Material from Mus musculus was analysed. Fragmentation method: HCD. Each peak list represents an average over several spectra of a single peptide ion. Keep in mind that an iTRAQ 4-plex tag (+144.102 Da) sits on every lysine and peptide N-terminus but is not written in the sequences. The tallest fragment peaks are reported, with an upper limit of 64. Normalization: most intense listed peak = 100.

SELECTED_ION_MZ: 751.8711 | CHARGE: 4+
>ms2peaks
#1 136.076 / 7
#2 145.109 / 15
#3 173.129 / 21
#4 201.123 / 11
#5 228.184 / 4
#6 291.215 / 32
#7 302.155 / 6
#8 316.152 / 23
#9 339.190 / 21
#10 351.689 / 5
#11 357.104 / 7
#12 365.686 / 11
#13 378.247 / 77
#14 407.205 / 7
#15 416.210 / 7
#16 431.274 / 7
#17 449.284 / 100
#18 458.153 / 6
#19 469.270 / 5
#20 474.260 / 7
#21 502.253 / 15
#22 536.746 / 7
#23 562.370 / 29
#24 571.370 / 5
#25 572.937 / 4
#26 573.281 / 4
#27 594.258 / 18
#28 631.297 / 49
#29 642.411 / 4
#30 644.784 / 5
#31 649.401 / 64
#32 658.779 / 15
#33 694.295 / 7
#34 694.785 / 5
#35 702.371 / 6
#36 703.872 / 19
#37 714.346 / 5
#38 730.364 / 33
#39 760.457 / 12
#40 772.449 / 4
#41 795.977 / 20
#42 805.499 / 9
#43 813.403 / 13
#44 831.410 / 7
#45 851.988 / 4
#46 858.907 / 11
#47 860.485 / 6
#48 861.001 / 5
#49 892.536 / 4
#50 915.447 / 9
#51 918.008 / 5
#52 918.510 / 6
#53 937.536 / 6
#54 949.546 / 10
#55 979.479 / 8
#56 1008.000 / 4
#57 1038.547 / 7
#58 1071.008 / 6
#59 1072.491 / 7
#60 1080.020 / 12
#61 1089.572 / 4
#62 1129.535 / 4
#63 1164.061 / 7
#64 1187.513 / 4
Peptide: GHYEVTGS[Phospho]DDEAGKLQGSGVSLASK
Confidence in the match: highly likely, 95%
Not ruled out: none in contention
Modifications: phosphorylation on S8; Theoretical neutral mass: 3003.4552 Da; Backbone bonds with an ion: 15 of 24; Residues the ladder does not order: G1-H2, G7-D9, D10-E11, G13-Q16, G17-S18, G19-V20
What each peak is: immonium Y (136.076); tag ion (145.109); int. VT-CO (173.129); int. VT (201.123); y1+ (291.215); b4++ (316.152); b2+ (339.190); b5++ (365.686); y2+ (378.247); b6-H2O++ (407.205); b6++ (416.210); y3-H2O+ (431.274); y3+ (449.284); a3+ (474.260); b3+ (502.253); b9-H3PO4++ (536.746); y4+ (562.370); int. GKLQ (571.370); b10-H3PO4++ (594.258); b4+ (631.297); y5+ (649.401); b11-H3PO4++ (658.779); b12-H3PO4++ (694.295); b12-H3PO4++ isotope (694.785); a5+ (702.371); b5+ (730.364); y13++ (760.457); y14++ (795.977); y7+ (805.499); b6-H2O+ (813.403); b6+ (831.410); y15-NH3++ (851.988); b14-H3PO4++ (858.907); b15-H3PO4++ (915.447); y16++ (918.008); y16++ isotope (918.510); y9+ (949.546); b16-H3PO4++ (979.479); y19-H3PO4++ (1038.547); b9-H3PO4+ (1072.491); b19-H3PO4++ (1080.020); b10-H3PO4+ (1187.513)